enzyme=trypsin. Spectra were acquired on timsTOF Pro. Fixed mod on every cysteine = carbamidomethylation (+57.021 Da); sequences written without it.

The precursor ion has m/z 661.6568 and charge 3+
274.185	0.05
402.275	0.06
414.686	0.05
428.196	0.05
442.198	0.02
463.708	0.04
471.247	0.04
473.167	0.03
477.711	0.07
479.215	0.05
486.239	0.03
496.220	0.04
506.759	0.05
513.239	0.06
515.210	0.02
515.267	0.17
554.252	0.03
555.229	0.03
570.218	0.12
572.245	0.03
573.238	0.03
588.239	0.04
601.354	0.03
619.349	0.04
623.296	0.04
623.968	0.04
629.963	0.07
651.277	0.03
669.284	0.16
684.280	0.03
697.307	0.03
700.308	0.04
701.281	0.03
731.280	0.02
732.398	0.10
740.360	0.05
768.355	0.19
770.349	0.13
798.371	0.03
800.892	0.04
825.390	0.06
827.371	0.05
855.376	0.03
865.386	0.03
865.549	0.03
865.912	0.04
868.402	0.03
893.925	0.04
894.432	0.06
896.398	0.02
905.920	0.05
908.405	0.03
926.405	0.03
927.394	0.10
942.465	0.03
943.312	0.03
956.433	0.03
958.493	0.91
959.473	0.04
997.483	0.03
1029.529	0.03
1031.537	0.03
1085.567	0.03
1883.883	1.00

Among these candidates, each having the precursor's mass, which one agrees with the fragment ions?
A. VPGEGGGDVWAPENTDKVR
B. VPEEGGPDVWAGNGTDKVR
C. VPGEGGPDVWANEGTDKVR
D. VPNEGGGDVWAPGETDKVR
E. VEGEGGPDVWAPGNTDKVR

Answer A: VPGEGGGDVWAPENTDKVR. The b and y ions that match come to 14 for A, 6 for B, 7 for C, 8 for D and 6 for E.

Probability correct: 0.99
Peak labels: [(274.185, "y2"), (402.275, "y3"), (471.247, "y8-NH3++"), (506.759, "y9-NH3++"), (515.267, "y9++"), (554.252, "b7"), (651.277, "b8-H2O"), (669.284, "b8"), (732.398, "y6"), (740.360, "a9"), (768.355, "b9"), (800.892, "y15++"), (855.376, "b17++"), (893.925, "y17++"), (894.432, "y17++ isotope"), (896.398, "b18-NH3++"), (942.465, "y18++"), (958.493, "y8"), (1029.529, "y9"), (1883.883, "y18")]